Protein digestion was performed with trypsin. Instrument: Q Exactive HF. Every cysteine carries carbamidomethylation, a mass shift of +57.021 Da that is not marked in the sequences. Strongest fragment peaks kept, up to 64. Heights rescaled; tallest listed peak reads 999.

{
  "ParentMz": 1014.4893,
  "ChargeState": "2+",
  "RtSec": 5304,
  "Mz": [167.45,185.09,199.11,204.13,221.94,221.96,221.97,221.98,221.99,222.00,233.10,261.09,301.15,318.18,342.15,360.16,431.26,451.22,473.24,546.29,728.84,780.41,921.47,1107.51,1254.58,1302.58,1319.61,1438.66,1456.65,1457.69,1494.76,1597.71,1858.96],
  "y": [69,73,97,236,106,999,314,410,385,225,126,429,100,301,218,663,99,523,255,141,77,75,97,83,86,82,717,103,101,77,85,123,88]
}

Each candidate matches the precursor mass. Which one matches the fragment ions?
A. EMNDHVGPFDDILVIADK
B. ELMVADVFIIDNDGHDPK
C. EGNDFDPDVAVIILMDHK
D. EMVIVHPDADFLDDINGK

Answer: D

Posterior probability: 99%
Peak assignments:
1319.61: y12+
360.16: b3+
261.09: b2+
318.18: y3+
473.24: b4+
204.13: y2+
342.15: b3-H2O+
546.29: y5+
233.10: a2+
1597.71: b14+
1438.66: y13-H2O+
301.15: y3-NH3+
431.26: y4+
921.47: y8+
1254.58: b11+
1107.51: b10+
1302.58: y12-NH3+
728.84: y13++